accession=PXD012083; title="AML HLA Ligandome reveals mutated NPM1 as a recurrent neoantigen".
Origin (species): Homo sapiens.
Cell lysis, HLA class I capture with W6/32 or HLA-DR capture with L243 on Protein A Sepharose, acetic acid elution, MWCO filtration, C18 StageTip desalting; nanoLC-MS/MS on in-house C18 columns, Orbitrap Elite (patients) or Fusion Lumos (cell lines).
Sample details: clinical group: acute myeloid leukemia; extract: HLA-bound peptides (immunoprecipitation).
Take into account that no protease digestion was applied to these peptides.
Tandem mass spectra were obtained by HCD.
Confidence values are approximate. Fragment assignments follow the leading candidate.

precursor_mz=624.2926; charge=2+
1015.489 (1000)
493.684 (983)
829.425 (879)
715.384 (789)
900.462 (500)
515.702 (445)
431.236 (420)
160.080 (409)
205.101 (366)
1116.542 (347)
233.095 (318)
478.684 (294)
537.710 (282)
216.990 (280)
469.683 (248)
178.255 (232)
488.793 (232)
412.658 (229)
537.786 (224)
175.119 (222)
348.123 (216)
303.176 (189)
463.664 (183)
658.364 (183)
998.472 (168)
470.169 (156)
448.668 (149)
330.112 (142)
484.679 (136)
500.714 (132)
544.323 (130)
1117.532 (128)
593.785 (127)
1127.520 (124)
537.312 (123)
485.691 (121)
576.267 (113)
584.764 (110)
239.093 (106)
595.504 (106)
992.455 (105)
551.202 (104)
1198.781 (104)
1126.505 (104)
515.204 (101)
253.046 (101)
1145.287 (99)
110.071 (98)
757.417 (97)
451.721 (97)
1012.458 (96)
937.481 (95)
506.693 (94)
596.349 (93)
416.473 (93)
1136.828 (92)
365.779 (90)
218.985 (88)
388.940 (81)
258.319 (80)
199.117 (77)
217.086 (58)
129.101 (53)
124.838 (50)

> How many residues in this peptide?
It contains 11 residues.

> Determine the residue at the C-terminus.
Arginine, R.

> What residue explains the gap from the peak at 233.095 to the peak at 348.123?
Gap of 115.028 observed, consistent with residue mass 115.027 for aspartate (D).

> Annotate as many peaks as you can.
1015.49 y9; 829.43 y7; 715.38 y6; 900.46 y8; 431.24 y3; 205.10 a2; 1116.54 y10; 233.10 b2; 175.12 y1; 348.12 b3; 303.18 y2; 658.36 y5; 998.47 y9-NH3; 330.11 b3-H2O; 544.32 y4

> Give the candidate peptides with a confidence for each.
MTDANGNIQQR (prob. 99%)

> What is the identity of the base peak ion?
The ion at m/z 1015.489 is y9, corresponding to the last 9 residues (DANGNIQQR), charge 1+.

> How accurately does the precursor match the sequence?
The mass error is -1.4 ppm, as the calculated m/z is 624.2935.

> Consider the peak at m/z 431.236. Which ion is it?
That peak, m/z 431.236, is y3: the last 3 residues (QQR), charge 1+.